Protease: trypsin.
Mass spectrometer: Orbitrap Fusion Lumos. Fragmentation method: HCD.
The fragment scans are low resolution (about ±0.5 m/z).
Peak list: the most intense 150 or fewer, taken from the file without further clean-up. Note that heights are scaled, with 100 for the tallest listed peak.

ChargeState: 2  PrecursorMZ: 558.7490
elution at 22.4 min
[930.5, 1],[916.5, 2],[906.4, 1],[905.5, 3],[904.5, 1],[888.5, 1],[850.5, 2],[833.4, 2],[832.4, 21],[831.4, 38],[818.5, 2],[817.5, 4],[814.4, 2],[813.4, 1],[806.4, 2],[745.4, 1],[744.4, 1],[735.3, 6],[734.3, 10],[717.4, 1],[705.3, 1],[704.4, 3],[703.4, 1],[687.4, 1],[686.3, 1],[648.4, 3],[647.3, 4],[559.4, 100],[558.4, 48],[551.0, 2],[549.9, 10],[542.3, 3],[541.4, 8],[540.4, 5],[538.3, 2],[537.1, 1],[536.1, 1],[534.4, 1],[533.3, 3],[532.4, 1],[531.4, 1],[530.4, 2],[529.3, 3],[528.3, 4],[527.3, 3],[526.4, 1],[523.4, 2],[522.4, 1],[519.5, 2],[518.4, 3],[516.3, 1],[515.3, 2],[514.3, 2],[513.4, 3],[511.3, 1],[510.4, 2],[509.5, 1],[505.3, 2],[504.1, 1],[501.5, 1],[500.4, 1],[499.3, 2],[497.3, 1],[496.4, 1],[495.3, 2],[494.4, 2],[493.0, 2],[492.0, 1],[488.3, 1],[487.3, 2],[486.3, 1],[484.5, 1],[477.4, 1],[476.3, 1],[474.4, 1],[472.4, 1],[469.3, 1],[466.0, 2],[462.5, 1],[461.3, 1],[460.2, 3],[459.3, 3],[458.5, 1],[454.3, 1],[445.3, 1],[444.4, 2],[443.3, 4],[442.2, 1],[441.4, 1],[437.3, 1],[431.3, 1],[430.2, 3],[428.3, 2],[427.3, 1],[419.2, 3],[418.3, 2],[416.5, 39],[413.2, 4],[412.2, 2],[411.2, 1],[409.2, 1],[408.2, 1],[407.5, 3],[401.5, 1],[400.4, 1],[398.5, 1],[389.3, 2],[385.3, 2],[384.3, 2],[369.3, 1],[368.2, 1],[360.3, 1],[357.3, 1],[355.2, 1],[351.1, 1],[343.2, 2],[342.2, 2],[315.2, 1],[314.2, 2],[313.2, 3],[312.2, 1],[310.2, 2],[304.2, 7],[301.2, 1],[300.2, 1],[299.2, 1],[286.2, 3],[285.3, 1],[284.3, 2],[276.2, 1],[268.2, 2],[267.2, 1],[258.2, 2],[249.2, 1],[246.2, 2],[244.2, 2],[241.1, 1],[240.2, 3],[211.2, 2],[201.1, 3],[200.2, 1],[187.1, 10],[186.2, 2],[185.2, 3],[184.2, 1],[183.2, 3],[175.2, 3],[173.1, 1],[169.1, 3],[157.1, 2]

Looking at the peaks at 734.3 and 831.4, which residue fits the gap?
The residue matching the gap of 97.1 is proline (P), residue mass 97.1.

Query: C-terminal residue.
Arginine (R).

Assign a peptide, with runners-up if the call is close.
EGVPSNNDER
Match probability: 99%
Lower-ranked matches: none in contention

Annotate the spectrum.
169.1 is b_2-H2O, 175.2 is y_1, 187.1 is b_2, 258.2 is a_3, 304.2 is y_2, 355.2 is a_4, 416.5 is y_7^2+, 419.2 is y_3, 533.3 is y_4, 549.9 is precursor-H2O^2+, 647.3 is y_5, 734.3 is y_6, 735.3 is y_6 iso1, 831.4 is y_7, 832.4 is y_7 iso1, 930.5 is y_8

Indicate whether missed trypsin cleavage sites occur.
There are none.

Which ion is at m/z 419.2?
Peak m/z 419.2 -> y_3: the last 3 residues (DER), charge 1+.